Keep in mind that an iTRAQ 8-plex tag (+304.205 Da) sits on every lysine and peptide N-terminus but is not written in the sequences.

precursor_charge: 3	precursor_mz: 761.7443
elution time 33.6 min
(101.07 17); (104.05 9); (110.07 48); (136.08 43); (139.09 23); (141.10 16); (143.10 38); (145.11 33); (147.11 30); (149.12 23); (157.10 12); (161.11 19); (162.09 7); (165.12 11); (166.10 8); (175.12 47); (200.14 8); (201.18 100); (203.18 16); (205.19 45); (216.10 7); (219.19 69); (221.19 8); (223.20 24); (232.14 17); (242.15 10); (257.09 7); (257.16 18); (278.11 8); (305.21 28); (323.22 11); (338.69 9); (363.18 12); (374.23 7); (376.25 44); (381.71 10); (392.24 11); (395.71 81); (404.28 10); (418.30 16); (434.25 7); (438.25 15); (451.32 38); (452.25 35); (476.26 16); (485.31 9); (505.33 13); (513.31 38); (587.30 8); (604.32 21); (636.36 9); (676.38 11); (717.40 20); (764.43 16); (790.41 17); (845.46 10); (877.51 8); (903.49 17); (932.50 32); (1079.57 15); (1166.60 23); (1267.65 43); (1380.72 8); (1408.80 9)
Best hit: AHYNLITSFSQLQLMGR
Assignment confidence: 0.99
PTMs: only the fixed ones
Calculated mass: 2282.2148 Da
Mass error: -1.6 ppm
Share of listed intensity explained: 52%
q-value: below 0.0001
From protein: Enolase-phosphatase E1 (ENOPH1, A0A3Q1EL53)
Taxon: Acanthochromis polyacanthus
Neutral mass: 2282.211 Da
Order not fixed by the main ion series: none
Marked peaks:
101.07,imm(Q)
104.05,imm(M)
110.07,imm(H)
136.08,imm(Y)
175.12,y1+
216.10,int. SQ
232.14,y2+
242.15,int. QL
257.16,b2++
278.11,int. YN
305.21,tag ion
338.69,b3++
363.18,y3+
376.25,b1+
395.71,b4++
452.25,b5++
476.26,y4+
485.31,a2+
513.31,b2+
587.30,y5-NH3+
604.32,y5+
676.38,b3+
717.40,y6+
790.41,b4+
845.46,y7+
903.49,b5+
932.50,y8+
1079.57,y9+
1166.60,y10+
1267.65,y11+
1380.72,y12+

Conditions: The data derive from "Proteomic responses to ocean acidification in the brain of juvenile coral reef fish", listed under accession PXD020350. The sample material stems from Acanthochromis polyacanthus. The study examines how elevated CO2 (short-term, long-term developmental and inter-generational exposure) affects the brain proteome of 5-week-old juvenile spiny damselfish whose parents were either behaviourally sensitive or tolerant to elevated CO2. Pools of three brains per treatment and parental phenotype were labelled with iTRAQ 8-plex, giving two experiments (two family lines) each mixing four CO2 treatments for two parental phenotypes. Conditions of this sample: material: whole brain; time: juvenile, 5 weeks old; extract: protein, tryptic peptides, SCX fractionated; mixed channels: control and elevated CO2 (short-term, long-term, inter-generational) for sensitive and tolerant parental phenotypes. Protease: trypsin. Data acquired on Q Exactive HF.